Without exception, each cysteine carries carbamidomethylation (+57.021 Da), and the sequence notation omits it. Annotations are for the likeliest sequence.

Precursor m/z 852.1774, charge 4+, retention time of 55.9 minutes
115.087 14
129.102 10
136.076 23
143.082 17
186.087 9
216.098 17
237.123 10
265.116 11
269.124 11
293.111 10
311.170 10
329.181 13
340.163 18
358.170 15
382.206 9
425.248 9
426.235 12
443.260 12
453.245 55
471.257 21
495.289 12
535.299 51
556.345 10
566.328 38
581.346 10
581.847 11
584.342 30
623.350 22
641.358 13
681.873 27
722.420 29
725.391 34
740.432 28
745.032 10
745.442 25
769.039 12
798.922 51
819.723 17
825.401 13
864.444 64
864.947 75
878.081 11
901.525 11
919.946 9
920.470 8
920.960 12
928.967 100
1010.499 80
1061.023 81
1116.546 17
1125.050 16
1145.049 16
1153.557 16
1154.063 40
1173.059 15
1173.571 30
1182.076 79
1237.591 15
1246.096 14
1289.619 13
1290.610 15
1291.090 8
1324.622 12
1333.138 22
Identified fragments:
| m/z | ion |
|---|---|
| 115.087 | a2 |
| 129.102 | y1-H2O |
| 136.076 | imm(Y) |
| 143.082 | b2 |
| 186.087 | int(QG) |
| 216.098 | int(SQ) |
| 237.123 | int(TY-CO) |
| 265.116 | int(TY) |
| 293.111 | int(YE) |
| 329.181 | int(GGTL) |
| 340.163 | b5-H2O |
| 358.170 | b5 |
| 443.260 | a6 |
| 453.245 | b6-H2O |
| 471.257 | b6 |
| 535.299 | y5 |
| 556.345 | a7 |
| 566.328 | b7-H2O |
| 581.346 | y10(2+) |
| 581.847 | y10(2+) M+1 |
| 584.342 | b7 |
| 623.350 | b8-H2O |
| 641.358 | b8 |
| 722.420 | b9-H2O |
| 740.432 | b9 |
| 745.442 | y7 |
| 864.947 | y14(2+) |
| 901.525 | y8 |
| 920.470 | y15-H2O(2+) |
| 920.960 | y15-NH3(2+) |
| 1116.546 | y18-H2O(2+) |
| 1145.049 | y19-H2O(2+) |
| 1154.063 | y19(2+) |
| 1173.571 | y20-H2O(2+) |
| 1237.591 | y21-H2O(2+) |
| 1324.622 | y23-H2O(2+) |
Top candidate: AAGGTLLGVSSQGGQTYEM[Oxidation]FSWFLRPLPGPHK (confidence 0.90)
Theoretical neutral mass: 3404.6976 Da
Precursor mass error: -5.0 ppm
Bond coverage: 12 of 31
Protein: Cytochrome P450 2S1 (CYP2S1, Q96SQ9)
Protein's organism: Homo sapiens
Measured neutral mass: 3404.680 Da
Order not shown by the fragments: G3-T5, S10-G13, G14-E18, M19-W22, F23-L24, P26-L27, P28-K32

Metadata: Species: Homo sapiens. Digestion of the proteins employed trypsin. Fragmentation technique: HCD.